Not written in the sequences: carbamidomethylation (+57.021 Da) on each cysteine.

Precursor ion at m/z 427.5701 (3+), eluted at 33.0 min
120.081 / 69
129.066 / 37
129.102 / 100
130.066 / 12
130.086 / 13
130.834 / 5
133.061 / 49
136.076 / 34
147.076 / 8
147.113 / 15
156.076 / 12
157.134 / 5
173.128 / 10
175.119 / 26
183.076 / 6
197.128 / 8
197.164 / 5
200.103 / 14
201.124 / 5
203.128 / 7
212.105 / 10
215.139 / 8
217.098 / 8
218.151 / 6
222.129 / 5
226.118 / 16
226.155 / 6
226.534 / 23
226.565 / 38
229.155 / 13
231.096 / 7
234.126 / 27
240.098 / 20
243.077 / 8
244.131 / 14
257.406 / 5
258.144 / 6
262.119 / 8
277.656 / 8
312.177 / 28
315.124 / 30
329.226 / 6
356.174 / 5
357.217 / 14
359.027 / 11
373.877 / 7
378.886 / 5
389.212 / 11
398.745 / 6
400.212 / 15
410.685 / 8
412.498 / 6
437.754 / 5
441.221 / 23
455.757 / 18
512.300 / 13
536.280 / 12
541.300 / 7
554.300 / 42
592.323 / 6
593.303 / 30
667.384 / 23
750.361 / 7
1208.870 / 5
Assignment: EQIDKILEHR (confident, 99%)
Elemental formula: C55H93N17O18; Monoisotopic mass: 1279.6884 Da; Protein match: Transglutaminase-like enzyme, predicted cysteine protease (Ferpe_2004, H9UEV9); Position in protein: 29-38; Species: Fervidobacterium pennivorans; Measured neutral mass: 1279.688 Da
Peak identities:
120.081 / 69 ?
129.066 / 37 ?
129.102 / 100 ?
130.066 / 12 ?
130.086 / 13 ?
130.834 / 5 ?
133.061 / 49 ?
136.076 / 34 ?
147.076 / 8 ?
147.113 / 15 ?
156.076 / 12 ?
157.134 / 5 ?
173.128 / 10 ?
175.119 / 26 y1
183.076 / 6 ?
197.128 / 8 ?
197.164 / 5 ?
200.103 / 14 ?
201.124 / 5 ?
203.128 / 7 ?
212.105 / 10 y3-H2O++
215.139 / 8 ?
217.098 / 8 ?
218.151 / 6 ?
222.129 / 5 ?
226.118 / 16 ?
226.155 / 6 ?
226.534 / 23 ?
226.565 / 38 ?
229.155 / 13 ?
231.096 / 7 ?
234.126 / 27 ?
240.098 / 20 b2-H2O
243.077 / 8 ?
244.131 / 14 ?
257.406 / 5 ?
258.144 / 6 ?
262.119 / 8 ?
277.656 / 8 y4++
312.177 / 28 y2
315.124 / 30 ?
329.226 / 6 ?
356.174 / 5 ?
357.217 / 14 ?
359.027 / 11 ?
373.877 / 7 ?
378.886 / 5 ?
389.212 / 11 ?
398.745 / 6 ?
400.212 / 15 ?
410.685 / 8 ?
412.498 / 6 ?
437.754 / 5 ?
441.221 / 23 y3
455.757 / 18 y7++
512.300 / 13 y8++
536.280 / 12 ?
541.300 / 7 ?
554.300 / 42 y4
592.323 / 6 ?
593.303 / 30 ?
667.384 / 23 y5
750.361 / 7 ?
1208.870 / 5 ?

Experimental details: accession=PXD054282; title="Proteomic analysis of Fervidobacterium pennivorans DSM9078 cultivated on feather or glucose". The origin of the sample is Fervidobacterium pennivorans DSM 9078. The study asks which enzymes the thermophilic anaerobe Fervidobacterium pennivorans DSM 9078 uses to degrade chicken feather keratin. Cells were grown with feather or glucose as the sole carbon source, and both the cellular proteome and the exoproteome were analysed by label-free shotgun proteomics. The sample: strain: DSM 9078; genome: CP003260. Protease for the digest: trypsin. The instrument was Orbitrap Exploris 480.